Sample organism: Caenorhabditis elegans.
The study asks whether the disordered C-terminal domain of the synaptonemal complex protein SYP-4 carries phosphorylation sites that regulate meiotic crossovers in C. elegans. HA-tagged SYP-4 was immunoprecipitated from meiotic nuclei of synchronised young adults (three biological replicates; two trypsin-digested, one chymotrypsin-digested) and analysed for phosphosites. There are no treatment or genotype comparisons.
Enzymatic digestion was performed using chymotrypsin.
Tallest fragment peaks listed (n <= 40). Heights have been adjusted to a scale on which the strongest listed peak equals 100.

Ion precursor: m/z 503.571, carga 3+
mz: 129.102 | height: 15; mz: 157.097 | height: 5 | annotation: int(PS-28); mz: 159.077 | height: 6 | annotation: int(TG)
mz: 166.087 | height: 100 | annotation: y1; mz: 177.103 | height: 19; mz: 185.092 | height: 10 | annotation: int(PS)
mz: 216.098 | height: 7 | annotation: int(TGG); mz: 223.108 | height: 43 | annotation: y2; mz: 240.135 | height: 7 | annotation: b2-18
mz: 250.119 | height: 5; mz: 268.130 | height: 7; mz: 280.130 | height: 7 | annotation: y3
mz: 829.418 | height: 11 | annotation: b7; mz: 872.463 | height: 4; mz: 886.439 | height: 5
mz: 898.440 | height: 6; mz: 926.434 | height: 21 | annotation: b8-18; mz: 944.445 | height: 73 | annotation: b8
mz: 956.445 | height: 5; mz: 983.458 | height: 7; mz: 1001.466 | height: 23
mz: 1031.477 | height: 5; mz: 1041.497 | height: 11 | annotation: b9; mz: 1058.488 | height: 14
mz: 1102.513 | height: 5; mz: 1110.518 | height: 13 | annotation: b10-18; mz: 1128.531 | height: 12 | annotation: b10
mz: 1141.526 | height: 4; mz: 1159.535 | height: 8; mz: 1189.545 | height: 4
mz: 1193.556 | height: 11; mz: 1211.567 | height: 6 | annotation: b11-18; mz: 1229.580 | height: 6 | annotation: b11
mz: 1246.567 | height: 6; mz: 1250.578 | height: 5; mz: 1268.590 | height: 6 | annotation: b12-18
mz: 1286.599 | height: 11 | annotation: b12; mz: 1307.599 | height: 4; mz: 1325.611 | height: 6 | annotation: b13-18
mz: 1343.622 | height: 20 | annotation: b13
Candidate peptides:
  KERKDGDDPSTGGF (0.99)
PTMs: none
Theoretical neutral mass: 1507.6903 Da
Backbone bonds with an ion: 7 of 13
Protein match: NUC153 domain-containing protein (CELE_K07F5.14, Q21298)
Protein positions: 278-291
Protein's organism: Caenorhabditis elegans
Precursor neutral mass: 1507.691 Da
Stretches of unproven order: K1-D7